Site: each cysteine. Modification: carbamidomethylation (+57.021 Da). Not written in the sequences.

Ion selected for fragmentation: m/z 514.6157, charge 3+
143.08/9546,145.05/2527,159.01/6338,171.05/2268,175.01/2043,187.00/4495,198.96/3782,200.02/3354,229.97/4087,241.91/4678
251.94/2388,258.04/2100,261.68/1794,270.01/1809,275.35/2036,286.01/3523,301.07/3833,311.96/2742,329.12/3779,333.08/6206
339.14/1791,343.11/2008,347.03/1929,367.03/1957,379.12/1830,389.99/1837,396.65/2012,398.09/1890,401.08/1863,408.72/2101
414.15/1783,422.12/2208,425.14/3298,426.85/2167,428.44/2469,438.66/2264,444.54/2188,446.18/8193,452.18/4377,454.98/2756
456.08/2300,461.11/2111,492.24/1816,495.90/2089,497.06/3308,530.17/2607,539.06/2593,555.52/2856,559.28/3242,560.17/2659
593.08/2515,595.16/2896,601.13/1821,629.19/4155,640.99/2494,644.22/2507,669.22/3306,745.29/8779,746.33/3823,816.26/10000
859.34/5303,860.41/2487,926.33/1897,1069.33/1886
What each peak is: y(3) 333.08, y(4) 446.18, y(5) 559.28, y(6) 745.29, y(7) 859.34, b(2) 171.05, b(3) 241.91, b(9) 2+ 492.24, y(2)-H2O 258.04, b(4)-H2O 339.14, a(2) 143.08, immonium W 159.01, y(6) isotope 746.33, y(7) isotope 860.41
Possible peptides:
1. AVADVNINWIIGEK (confidence 0.99)
Mods: none
Backbone bonds with an ion: 7 of 13
Taxon: Trichodesmium erythraeum
Neutral mass: 1540.825 Da
Order taken from the database: A1-V2, D4-I7, G12-K14

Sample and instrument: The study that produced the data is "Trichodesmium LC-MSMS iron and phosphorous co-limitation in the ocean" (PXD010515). Derived from Trichodesmium erythraeum IMS101. The sample: strain: IMS101. Proteins were subjected to digestion with trypsin. The experiment used Orbitrap Fusion as its mass spectrometer. Expect fragment mass errors of up to 0.5 m/z.